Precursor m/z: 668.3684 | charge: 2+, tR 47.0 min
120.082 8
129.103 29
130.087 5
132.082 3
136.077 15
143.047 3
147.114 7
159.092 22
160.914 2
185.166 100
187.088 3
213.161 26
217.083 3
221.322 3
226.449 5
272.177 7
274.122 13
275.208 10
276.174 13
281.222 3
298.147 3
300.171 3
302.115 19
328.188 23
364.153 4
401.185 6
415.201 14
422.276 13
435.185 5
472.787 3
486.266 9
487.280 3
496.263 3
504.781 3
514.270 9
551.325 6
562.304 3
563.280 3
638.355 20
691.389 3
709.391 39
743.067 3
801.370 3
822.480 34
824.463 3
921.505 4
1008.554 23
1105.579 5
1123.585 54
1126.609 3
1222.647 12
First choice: unassigned

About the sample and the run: The peptides come from proteins digested with trypsin. Fragment ions were generated by HCD.